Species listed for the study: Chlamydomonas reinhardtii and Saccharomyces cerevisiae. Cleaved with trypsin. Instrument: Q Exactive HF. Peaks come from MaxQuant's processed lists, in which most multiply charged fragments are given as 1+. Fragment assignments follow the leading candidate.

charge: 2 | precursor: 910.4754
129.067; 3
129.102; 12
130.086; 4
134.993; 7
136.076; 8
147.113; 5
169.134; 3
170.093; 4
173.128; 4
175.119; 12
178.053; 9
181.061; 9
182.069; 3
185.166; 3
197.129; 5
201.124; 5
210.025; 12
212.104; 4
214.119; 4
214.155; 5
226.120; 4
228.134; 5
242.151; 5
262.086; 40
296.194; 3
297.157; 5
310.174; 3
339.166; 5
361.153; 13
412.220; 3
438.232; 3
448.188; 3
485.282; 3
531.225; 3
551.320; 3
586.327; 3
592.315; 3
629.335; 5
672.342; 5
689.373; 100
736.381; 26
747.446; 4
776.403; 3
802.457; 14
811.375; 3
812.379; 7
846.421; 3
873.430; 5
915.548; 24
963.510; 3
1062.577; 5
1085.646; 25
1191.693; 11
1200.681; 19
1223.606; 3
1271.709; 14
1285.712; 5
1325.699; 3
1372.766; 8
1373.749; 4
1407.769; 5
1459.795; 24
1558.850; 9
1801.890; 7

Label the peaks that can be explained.
y1 = 175.119 | int. PGG = 212.104 | b2 = 262.086 | b3-CH4SO = 297.157 | b3 = 361.153 | b4 = 448.188 | b5-H2O = 531.225 | y6 = 592.315 | y7-NH3 = 672.342 | y7 = 689.373 | y8 = 802.457 | y9 = 915.548 | y11 = 1085.646 | y12 = 1200.681 | y13 = 1271.709 | y14 = 1372.766 | y15 = 1459.795 | y16 = 1558.850

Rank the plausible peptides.
NM[Oxidation]VSTADGILIPGGFGVR
Probability: 0.99

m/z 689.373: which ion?
The ion y7 gives the peak at m/z 689.373; it corresponds to the last 7 residues (PGGFGVR), charge 1+.

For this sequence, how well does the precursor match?
Computed m/z 910.4722, giving +3.5 ppm error.